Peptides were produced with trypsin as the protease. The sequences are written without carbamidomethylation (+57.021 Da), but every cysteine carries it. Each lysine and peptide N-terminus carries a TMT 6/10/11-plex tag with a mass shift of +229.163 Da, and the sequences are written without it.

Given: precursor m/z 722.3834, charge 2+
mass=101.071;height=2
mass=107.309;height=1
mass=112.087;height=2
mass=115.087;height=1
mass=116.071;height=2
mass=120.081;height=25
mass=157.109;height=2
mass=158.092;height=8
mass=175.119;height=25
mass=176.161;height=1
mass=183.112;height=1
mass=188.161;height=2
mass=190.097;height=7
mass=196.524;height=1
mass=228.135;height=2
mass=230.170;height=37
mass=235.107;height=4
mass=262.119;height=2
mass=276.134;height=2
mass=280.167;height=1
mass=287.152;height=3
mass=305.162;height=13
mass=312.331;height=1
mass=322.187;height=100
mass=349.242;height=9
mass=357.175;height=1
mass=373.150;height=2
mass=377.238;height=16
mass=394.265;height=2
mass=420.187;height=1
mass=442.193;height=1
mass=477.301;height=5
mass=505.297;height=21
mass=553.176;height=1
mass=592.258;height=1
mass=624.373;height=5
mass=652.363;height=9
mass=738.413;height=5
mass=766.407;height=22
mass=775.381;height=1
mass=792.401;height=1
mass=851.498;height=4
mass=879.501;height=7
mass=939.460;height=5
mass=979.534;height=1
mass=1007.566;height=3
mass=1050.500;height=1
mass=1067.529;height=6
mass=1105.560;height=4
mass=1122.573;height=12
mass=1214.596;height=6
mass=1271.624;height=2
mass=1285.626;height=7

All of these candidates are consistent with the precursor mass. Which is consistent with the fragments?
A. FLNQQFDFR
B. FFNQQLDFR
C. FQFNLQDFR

The answer is C. Tally of matched b and y ions: 6 for A, 7 for B and 11 for C.

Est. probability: 0.99
Explained peaks:
- 175.119: y(1)
- 322.187: y(2)
- 792.401: y(6)
- 939.460: y(7)
- 1067.529: y(8)
- 377.238: b(1)
- 505.297: b(2)
- 652.363: b(3)
- 766.407: b(4)
- 879.501: b(5)
- 1122.573: b(7)
- 157.109: y(1)-H2O
- 158.092: y(1)-NH3
- 305.162: y(2)-NH3
- 420.187: y(3)-NH3
- 775.381: y(6)-NH3
- 1050.500: y(8)-NH3
- 1105.560: b(7)-NH3
- 349.242: a(1)
- 477.301: a(2)
- 624.373: a(3)
- 738.413: a(4)
- 851.498: a(5)
- 228.135: int NL
- 262.119: int FN
- 276.134: int QF
- 357.175: int LQD
- 101.071: immonium Q
- 112.087: immonium R-NH3
- 120.081: immonium F
- 230.170: cleaved tag